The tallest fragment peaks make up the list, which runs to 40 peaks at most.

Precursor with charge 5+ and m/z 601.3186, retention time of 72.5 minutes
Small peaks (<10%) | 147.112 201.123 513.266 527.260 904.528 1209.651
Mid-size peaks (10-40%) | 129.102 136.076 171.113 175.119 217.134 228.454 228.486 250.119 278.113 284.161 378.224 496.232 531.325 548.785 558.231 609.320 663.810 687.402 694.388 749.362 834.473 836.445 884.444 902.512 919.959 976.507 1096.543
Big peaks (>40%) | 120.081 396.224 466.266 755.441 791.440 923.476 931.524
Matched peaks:
175.119,y1+ +R
531.325,y4+ +DLK
694.388,y5+ +Y
791.440,y6+ +P
396.224,y6++
904.528,y7+ +L
884.444,b16++
919.959,b17++ +A
976.507,b18++ +L
120.081,immonium F
136.076,immonium Y
Top hit: NM[Oxidation]GKPAQPALSREELEALFLPYDLKR
Confidence: 0.90
Cleavages seen: 8 of 25
Protein: RNA cytidine acetyltransferase (NAT10, Q9H0A0)
Protein's organism: Homo sapiens
Precursor neutral mass: 3001.557 Da
Residues whose order the peaks leave open: N1-E16, D23-K25

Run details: Species sampled: Homo sapiens. Conditions of this sample: strain: HEK-293T; material: nuclear extract; extract: mNeonGreen-Trap immunoprecipitation. The proteins had been digested by trypsin. Instrument = Orbitrap Exploris 480; fragmentation = HCD.